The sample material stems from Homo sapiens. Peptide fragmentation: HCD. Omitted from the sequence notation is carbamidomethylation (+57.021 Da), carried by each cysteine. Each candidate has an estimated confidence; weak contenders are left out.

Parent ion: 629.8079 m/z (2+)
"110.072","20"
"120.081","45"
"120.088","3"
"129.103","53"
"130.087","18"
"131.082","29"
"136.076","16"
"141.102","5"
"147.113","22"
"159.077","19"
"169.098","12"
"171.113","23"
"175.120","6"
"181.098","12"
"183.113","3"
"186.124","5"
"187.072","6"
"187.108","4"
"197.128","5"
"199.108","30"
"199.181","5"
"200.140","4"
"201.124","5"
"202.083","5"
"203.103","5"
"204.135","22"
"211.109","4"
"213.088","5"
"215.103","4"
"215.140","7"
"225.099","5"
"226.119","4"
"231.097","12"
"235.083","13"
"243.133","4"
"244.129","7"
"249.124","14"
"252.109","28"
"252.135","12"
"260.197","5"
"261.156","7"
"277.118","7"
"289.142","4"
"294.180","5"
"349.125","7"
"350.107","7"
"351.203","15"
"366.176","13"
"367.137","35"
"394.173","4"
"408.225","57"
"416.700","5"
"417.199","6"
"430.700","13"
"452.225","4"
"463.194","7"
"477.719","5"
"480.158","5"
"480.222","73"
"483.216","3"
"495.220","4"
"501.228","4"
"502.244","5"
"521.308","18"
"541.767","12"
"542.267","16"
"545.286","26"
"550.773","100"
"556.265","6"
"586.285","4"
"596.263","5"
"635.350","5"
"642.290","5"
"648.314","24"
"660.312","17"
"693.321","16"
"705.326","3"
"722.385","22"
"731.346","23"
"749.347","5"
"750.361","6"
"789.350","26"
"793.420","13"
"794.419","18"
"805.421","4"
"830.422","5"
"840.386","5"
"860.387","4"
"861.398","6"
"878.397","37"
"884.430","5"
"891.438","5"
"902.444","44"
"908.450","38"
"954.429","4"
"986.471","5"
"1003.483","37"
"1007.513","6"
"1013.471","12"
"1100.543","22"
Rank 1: SAPTLEDHFNK [0.99]
Monoisotopic mass: 1257.5990 Da
Matched intensity: 45%
Backbone bonds with an ion: 10 of 10
From protein: Microfibrillar-associated protein 1 (MFAP1, P55081)
Species: Homo sapiens
Precursor neutral mass: 1257.601 Da
Order not fixed by the main ion series: none
Identified fragments:
m/z 110.072: imm H
m/z 120.081: imm F
m/z 129.103: y1-H2O
m/z 130.087: y1-NH3
m/z 131.082: a2
m/z 147.113: y1
m/z 159.077: b2
m/z 244.129: y2-NH3
m/z 261.156: y2
m/z 408.225: y3
m/z 417.199: b8-H2O²⁺
m/z 495.220: LEDH internal
m/z 502.244: y8²⁺
m/z 541.767: y9-H2O²⁺
m/z 542.267: y9-NH3²⁺
m/z 545.286: y4
m/z 550.773: y9²⁺
m/z 556.265: PTLED internal
m/z 586.285: y10²⁺
m/z 642.290: y5-H2O
m/z 660.312: y5
m/z 693.321: PTLEDH internal
m/z 789.350: y6
m/z 884.430: y7-H2O
m/z 902.444: y7
m/z 986.471: y8-NH3
m/z 1003.483: y8
m/z 1100.543: y9